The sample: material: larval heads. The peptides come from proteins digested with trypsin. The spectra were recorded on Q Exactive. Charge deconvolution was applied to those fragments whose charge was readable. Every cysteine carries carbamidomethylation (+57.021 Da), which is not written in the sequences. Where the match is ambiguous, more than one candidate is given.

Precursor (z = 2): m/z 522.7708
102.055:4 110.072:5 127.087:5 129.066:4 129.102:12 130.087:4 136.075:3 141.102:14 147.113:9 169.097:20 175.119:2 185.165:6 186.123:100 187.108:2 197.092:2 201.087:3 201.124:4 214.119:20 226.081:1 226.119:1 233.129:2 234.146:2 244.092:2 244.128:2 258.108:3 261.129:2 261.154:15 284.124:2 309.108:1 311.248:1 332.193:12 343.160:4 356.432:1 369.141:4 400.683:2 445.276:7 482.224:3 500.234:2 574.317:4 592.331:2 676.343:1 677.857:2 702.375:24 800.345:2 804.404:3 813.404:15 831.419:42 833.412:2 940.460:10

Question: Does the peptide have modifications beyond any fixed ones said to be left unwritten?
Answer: No, none to report.

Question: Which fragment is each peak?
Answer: 147.113 [y(1) +K], 261.154 [y(2) +N], 332.193 [y(3) +A], 445.276 [y(4) +L], 574.317 [y(5) +E], 702.375 [y(7) +GA], 831.419 [y(8) +E], 214.119 [b(2) +NV], 343.160 [b(3) +E], 129.102 [y(1)-18], 130.087 [y(1)-17], 244.128 [y(2)-17], 813.404 [y(8)-18], 197.092 [b(2)-17], 186.123 [a(2)], 129.066 [GA internal], 201.087 [AE internal], 258.108 [EGA internal], 102.055 [immonium E]

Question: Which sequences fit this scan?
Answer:
1. NVEGAELANK - 0.99

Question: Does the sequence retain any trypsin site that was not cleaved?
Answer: No missed cleavages.